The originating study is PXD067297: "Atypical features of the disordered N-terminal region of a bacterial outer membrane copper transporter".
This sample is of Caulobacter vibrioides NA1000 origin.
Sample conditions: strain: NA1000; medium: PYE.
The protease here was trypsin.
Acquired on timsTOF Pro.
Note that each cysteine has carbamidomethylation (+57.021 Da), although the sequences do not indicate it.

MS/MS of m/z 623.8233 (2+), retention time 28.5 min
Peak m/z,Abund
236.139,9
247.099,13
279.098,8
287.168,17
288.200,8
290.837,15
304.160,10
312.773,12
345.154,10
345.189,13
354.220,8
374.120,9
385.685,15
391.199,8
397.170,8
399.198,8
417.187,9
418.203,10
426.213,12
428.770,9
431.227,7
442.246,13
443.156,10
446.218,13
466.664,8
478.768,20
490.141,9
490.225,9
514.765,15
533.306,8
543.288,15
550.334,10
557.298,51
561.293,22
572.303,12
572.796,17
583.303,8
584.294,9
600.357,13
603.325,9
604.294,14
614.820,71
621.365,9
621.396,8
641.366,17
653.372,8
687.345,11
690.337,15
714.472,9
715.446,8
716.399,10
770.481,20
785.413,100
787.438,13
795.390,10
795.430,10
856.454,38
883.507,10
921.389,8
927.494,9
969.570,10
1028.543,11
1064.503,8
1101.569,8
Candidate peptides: {"FATAAVEPGDLR": 0.99}
Formula: C55H87N15O18
Theoretical neutral mass: 1245.6354 Da
Precursor error: -2.6 ppm
Backbone bonds with an ion: 7 of 11
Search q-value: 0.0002
Protein match: AraC-family transcription regulator FtrA (ftrA, A0A0H3CCD4)
Organism: Caulobacter vibrioides
Measured neutral mass: 1245.632 Da
Order taken from the database: F1-A2, P8-D10, L11-R12
Peak assignments:
- 288.200: y2+ +LR
- 557.298: y5+ +PGD
- 785.413: y7+ +VE
- 856.454: y8+ +A
- 927.494: y9+ +A
- 1028.543: y10+ +T
- 514.765: y10++
- 391.199: b4+
- 561.293: b6+ +AV
- 690.337: b7+ +E
- 442.246: y4-H2O+
- 543.288: b6-H2O+
- 533.306: a6+
- 614.820: parent-H2O++